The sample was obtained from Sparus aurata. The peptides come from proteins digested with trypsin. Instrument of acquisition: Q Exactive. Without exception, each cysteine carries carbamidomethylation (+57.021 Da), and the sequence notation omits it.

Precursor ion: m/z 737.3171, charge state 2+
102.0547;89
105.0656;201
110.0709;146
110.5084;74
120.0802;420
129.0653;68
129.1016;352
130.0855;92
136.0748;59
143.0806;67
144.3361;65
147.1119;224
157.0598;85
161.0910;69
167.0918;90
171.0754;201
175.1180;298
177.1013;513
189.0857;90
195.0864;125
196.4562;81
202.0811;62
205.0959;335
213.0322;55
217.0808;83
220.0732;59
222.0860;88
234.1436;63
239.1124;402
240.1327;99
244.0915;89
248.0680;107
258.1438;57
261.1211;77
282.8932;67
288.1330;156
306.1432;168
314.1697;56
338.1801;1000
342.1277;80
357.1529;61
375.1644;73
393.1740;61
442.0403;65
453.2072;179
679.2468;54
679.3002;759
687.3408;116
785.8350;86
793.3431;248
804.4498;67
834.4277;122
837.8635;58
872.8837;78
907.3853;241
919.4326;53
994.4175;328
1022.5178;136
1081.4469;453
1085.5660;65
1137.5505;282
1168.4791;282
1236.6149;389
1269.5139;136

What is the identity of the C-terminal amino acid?
Arginine (R)

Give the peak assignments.
175.12 y1, 338.18 y2, 453.21 y3, 679.30 y5, 793.34 y6, 907.39 y7, 994.42 y8, 1081.45 y9, 1168.48 y10, 205.10 b2, 306.14 b3, 393.17 b4, 288.13 b3-H2O, 375.16 b4-H2O, 177.10 a2, 161.09 internal TS-CO, 171.08 internal TS-H2O, 189.09 internal TS, 202.08 internal SN, 342.13 internal PED, 102.05 E immonium, 120.08 F immonium, 136.07 Y immonium

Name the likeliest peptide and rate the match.
GFTSSSNNPEDYR, probability 99%

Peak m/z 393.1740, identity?
The ion b4 gives the peak at m/z 393.1740; it corresponds to the first 4 residues (GFTS), charge 1+.

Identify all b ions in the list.
b2, b3 and b4.

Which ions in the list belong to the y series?
y1, y2, y3, y5, y6, y7, y8, y9 and y10.